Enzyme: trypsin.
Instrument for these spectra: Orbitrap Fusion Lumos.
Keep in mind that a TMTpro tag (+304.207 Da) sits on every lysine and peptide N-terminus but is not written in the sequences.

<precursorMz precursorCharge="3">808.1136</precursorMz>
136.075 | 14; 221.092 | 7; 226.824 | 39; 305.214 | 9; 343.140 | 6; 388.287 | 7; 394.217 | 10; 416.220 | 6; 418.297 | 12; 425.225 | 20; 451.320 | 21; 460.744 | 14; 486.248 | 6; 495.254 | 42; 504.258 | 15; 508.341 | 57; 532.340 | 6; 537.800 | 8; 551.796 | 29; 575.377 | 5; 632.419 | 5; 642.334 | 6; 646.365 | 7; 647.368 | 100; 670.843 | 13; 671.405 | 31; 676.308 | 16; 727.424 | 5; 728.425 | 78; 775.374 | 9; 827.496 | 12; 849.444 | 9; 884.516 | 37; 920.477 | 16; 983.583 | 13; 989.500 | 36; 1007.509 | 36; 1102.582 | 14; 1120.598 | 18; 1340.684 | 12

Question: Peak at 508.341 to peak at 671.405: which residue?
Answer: The spacing comes out at 163.064. That corresponds to tyrosine (Y), residue mass 163.063.

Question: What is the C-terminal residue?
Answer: K = lysine.

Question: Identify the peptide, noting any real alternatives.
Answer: INDW(ox)ASIYGVVGVGYGK
Assignment confidence: 90%

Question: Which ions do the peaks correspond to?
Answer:
136.075 immonium Y
221.092 int YG
305.214 tag ion
418.297 b1
451.320 y1
508.341 y2
532.340 b2
647.368 b3
671.405 y3
728.425 y4
827.496 y5
849.444 b4
884.516 y6
920.477 b5
983.583 y7
989.500 b6-18
1007.509 b6
1102.582 b7-18
1120.598 b7
1340.684 b9

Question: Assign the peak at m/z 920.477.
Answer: Ion b5 is the peak at m/z 920.477: the first 5 residues (INDWA), charge 1+.

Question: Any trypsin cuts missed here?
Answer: Zero missed sites.

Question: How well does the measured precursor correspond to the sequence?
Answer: The calculated value is m/z 808.1136, and the resulting error is 0.0 ppm.